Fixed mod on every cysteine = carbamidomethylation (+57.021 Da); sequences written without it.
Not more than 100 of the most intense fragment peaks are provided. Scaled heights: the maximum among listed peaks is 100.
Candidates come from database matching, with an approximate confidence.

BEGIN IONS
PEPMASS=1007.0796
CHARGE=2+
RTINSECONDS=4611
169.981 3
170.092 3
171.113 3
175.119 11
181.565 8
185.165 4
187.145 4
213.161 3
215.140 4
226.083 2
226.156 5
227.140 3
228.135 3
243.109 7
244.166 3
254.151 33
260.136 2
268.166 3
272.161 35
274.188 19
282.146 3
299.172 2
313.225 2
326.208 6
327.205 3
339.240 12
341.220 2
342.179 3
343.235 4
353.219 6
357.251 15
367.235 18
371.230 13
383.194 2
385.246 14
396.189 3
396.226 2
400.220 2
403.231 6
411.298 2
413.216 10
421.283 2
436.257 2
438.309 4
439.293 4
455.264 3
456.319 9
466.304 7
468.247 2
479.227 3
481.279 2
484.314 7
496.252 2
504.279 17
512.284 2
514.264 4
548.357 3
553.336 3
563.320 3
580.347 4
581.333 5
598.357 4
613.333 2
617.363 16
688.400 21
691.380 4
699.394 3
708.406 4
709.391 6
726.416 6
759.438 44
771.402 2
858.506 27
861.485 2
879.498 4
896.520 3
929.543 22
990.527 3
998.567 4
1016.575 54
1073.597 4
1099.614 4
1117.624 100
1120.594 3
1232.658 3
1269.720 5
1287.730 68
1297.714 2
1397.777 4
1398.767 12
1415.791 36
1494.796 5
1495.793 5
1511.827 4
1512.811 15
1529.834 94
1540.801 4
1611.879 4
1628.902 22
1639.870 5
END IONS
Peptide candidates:
- LGTLVNQK[+42.0106]TSAVAALTEVR (0.99)
Modified residues: acetylation on K8; Mass error: +9.0 ppm; Share of listed intensity explained: 85%; Bond coverage: 17 of 18; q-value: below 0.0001; Neutral mass: 2012.145 Da; Order not fixed by the main ion series: L1-G2
Interpreted peaks:
1117.624 → y11
1529.834 → y14
1287.730 → y12
1016.575 → y10
759.438 → y7
1415.791 → y13
272.161 → b3
254.151 → b3-H2O
858.506 → y8
1628.902 → y15
929.543 → y9
688.400 → y6
274.188 → y2
367.235 → b4-H2O
504.279 → y4
617.363 → y5
1512.811 → y14-NH3
357.251 → a4
385.246 → b4
371.230 → int GTLV
1398.767 → y13-NH3
175.119 → y1
413.216 → int NQK[+42.0106]
456.319 → a5
466.304 → b5-H2O
484.314 → b5
243.109 → int NQ
709.391 → b7-NH3
403.231 → y3
726.416 → b7
581.333 → b6-NH3
1269.720 → y12-H2O
598.357 → b6
1099.614 → y11-H2O
215.140 → int TL
998.567 → precursor-NH3²⁺
187.145 → int TL-CO
185.165 → int LV-CO
1611.879 → y15-NH3
580.347 → b6-H2O
514.264 → int NQK[+42.0106]T
879.498 → b8-NH3
1397.777 → y13-H2O
1511.827 → y14-H2O
699.394 → y13-H2O²⁺
213.161 → int LV
171.113 → b2
244.166 → a3
342.179 → int VNQ
896.520 → b8
327.205 → int LVN
455.264 → int LVNQ
512.284 → int VNQK[+42.0106]
400.220 → int QK[+42.0106]T
861.485 → b17-H2O²⁺
299.172 → int QK[+42.0106]

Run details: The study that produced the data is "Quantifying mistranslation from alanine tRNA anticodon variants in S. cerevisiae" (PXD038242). The sample under study is from Saccharomyces cerevisiae. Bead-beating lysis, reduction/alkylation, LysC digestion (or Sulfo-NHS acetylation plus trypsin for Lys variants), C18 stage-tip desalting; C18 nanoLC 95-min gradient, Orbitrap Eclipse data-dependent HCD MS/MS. Digestion: trypsin. Fragment spectra were generated by HCD and measured on Orbitrap Eclipse.